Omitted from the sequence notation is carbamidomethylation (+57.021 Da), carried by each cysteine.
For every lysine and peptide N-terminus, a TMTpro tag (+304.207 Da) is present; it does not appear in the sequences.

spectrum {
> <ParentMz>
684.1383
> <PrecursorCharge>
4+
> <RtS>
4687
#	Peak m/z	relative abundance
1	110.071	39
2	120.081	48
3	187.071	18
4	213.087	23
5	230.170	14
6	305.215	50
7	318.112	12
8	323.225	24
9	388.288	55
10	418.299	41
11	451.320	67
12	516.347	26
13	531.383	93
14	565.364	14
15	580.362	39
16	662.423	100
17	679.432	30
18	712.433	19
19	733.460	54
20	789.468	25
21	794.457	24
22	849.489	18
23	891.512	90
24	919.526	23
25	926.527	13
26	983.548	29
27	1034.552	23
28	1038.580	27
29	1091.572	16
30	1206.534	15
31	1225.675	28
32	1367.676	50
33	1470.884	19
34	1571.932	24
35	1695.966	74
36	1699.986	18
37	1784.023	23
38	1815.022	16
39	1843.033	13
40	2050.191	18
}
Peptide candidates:
- ILMADADGATKFPDVEK	99%
Chemical formula: C104[13C]21H204N22[15N]6O36S
Calculated mass: 2732.5240 Da
Backbone bonds with an ion: 15 of 16
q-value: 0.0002
Species: Rattus norvegicus
Measured neutral mass: 2732.524 Da
Residues the ladder does not order: D5-A6
Fragment assignments: 451.32: y1; 580.36: y2; 679.43: y3; 794.46: y4; 891.51: y5; 1038.58: y6; 1470.88: y7; 1571.93: y8; 1699.99: y10; 1815.02: y11; 418.30: b1; 531.38: b2; 662.42: b3; 733.46: b4; 919.53: b6; 1034.55: b7; 1091.57: b8; 1695.97: b11; 1843.03: b12; 187.07: internal AD; 213.09: internal PD; 318.11: internal MAD; 120.08: imm(F); 305.22: intact tag

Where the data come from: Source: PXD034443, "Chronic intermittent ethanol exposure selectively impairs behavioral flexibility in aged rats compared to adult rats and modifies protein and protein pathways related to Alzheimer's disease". Organism(s): Rattus norvegicus. Conditions of this sample: material: hippocampus; time: aged (70 weeks old at start); tmt mix: ethanol gavage and water gavage rats; fraction: 7. Proteins were cut into peptides with trypsin. Spectrometer: Q Exactive HF.